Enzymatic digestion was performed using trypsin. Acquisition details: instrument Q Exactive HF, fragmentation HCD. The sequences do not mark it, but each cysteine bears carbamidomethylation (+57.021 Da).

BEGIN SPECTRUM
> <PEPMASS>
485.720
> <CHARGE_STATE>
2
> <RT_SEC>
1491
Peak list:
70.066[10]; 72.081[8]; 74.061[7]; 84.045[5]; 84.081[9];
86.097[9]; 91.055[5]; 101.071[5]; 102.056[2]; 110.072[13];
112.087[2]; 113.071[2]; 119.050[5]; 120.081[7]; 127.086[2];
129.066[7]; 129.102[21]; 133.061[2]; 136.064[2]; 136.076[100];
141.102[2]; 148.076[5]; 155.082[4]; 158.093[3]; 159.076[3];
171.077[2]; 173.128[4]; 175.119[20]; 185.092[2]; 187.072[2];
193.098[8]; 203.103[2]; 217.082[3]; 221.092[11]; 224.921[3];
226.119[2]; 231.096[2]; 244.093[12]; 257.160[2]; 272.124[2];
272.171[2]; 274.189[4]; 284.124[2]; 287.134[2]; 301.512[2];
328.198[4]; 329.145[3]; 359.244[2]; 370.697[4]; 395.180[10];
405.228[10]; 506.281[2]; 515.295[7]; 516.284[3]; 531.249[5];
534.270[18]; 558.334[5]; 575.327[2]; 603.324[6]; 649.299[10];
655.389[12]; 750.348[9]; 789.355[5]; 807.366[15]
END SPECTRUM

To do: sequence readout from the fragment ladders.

Precursor at m/z 485.720 and 2+, hence neutral mass 969.425 Da.

y series, read from the C-terminus, starting from water plus a proton (19.018):
y1 175.119: +156.101 = R
y2 274.189: +99.070 = V
y3 405.228: +131.039 = M
y4 534.270: +129.042 = E
y5 649.299: +115.029 = D
y6 750.348: +101.049 = T
y7 807.366: +57.018 = G
Final y -> MH+: 163.07 = Y

Peptide: YGTDEMVR | calculated mass: 969.423 Da.

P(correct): 99%
Peak labels: 72.081: immonium V, 74.061: immonium T, 84.045: immonium E-H2O, 102.056: immonium E, 112.087: immonium R-NH3, 136.076: immonium Y, 158.093: y1-NH3, 159.076: internal GT, 175.119: y1, 193.098: a2, 217.082: internal TD, 221.092: b2, 257.160: y2-NH3, 274.189: y2, 395.180: y7-H2O^2, 405.228: y3, 534.270: y4, 649.299: y5, 750.348: y6, 789.355: y7-H2O, 807.366: y7